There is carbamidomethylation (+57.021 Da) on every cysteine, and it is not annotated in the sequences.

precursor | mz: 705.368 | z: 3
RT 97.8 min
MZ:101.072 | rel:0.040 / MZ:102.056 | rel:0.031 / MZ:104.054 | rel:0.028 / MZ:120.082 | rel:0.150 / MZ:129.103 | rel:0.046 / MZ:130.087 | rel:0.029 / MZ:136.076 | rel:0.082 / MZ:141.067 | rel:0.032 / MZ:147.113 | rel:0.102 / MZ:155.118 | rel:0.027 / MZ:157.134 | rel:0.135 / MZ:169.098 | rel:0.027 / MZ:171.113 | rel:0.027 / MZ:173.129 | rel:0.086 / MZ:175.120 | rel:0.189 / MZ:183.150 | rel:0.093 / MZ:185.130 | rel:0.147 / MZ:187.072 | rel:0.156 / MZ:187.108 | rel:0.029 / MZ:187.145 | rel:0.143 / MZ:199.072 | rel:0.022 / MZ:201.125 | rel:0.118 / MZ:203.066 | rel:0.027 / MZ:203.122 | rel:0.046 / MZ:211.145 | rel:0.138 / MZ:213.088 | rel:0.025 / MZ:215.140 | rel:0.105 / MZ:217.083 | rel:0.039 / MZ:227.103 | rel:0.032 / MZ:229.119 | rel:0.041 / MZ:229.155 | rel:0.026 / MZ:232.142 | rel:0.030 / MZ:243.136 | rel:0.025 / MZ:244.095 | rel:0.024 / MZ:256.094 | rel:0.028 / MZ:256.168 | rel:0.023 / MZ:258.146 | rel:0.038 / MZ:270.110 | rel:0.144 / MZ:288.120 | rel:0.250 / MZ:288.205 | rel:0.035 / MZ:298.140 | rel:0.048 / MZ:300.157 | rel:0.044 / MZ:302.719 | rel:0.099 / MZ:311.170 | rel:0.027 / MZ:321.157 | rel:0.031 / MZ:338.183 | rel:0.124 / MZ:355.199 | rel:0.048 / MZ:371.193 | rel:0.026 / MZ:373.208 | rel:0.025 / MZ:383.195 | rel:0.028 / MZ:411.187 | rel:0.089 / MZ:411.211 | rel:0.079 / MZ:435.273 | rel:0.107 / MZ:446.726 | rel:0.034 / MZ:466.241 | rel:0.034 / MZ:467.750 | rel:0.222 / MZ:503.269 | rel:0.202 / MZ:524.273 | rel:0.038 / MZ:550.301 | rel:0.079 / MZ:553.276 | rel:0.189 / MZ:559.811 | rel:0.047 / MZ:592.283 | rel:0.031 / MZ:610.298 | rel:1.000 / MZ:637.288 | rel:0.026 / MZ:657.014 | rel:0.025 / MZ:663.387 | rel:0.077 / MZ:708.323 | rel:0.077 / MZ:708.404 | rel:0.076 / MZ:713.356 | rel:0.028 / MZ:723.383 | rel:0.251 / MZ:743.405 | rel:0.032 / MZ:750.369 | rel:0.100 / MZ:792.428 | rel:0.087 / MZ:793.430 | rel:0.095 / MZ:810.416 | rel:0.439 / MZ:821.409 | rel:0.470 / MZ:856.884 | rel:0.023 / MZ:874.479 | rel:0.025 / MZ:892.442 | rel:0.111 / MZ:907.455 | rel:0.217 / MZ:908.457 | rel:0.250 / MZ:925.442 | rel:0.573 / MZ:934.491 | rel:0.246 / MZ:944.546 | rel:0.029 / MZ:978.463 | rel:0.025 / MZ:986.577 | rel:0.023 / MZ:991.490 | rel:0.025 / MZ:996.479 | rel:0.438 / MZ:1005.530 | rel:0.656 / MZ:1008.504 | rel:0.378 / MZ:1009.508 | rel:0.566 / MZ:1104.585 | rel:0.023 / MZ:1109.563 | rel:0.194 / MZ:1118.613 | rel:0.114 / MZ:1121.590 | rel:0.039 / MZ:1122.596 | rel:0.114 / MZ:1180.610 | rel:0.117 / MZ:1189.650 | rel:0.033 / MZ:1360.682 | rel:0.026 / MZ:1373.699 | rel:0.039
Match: IPPTDPEALALADSLGSQYR (99%)
Modified residues: none | Monoisotopic mass: 2113.0691 Da | Matched intensity: 59% | Order taken from the database: I1-P2, P3-D5, P6-E7
Peak identities:
m/z 610.298: y5
m/z 1005.530: b10
m/z 925.442: y8
m/z 821.409: b8
m/z 810.416: y7
m/z 996.479: y9
m/z 723.383: y6
m/z 934.491: b9
m/z 1109.563: y10
m/z 175.120: y1
m/z 553.276: y4
m/z 187.072: int(AD)
m/z 185.130: int(AL)
m/z 211.145: b2
m/z 157.134: int(AL-CO)
m/z 338.183: y2
m/z 201.125: int(SL)
m/z 1180.610: y11
m/z 1118.613: b11
m/z 750.369: b7
m/z 183.150: a2
m/z 411.187: int(PPTD)
m/z 173.129: int(SL-CO)
m/z 136.076: imm Y
m/z 298.140: int(PEA)
m/z 300.157: int(LAD)
m/z 101.072: imm Q
m/z 1373.699: b14-H2O
m/z 217.083: int(TD)
m/z 524.273: b5
m/z 258.146: int(SLG)
m/z 466.241: y3
m/z 1189.650: b12
m/z 227.103: int(PE)
m/z 321.157: y2-NH3
m/z 102.056: imm E
m/z 592.283: y5-H2O
m/z 203.066: int(DS)
m/z 171.113: int(LG)
m/z 637.288: int(PPTDPE)
m/z 371.193: int(ALAD)
m/z 978.463: y9-H2O
m/z 213.088: int(DP)
m/z 256.168: int(ALA)
m/z 199.072: int(TD-H2O)

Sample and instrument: Biological source: Homo sapiens. Fragment ions were generated by HCD.